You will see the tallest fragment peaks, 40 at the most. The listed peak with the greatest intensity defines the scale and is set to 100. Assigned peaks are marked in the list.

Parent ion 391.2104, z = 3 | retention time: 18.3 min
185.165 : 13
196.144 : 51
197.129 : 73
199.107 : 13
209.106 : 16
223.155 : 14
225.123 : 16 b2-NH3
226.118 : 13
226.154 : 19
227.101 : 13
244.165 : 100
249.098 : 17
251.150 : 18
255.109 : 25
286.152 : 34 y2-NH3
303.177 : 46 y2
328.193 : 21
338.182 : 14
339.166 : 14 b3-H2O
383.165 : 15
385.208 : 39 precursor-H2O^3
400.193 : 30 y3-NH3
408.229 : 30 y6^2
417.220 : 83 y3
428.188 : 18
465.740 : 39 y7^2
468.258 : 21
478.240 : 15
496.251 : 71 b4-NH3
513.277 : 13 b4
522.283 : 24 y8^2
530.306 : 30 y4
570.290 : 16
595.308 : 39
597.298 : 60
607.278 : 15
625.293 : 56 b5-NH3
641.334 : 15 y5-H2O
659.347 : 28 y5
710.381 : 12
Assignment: QLDRELNQR
Estimated probability: 0.99
Elemental formula: C47H82N18O17
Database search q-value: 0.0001
Protein: Uncharacterized protein (LMXM_21_1110, E9AV95)
Residues: 1380-1388
Organism: Leishmania mexicana
Precursor neutral mass: 1170.609 Da

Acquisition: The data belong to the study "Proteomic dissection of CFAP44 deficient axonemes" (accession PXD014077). This one is from Leishmania mexicana MHOM/GT/2001/U1103. The study asks how loss of the axonemal protein CFAP44 changes the protein composition of the Leishmania mexicana flagellar axoneme. Flagellar skeletons were purified from CFAP44 knockout promastigotes and the parental Cas9 T7 line and compared by label-free quantitative proteomics. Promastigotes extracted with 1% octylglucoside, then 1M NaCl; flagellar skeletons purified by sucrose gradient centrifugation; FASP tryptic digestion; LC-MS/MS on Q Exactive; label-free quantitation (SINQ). Digestion of the proteins employed trypsin. Instrument: Q Exactive (fragmentation by HCD).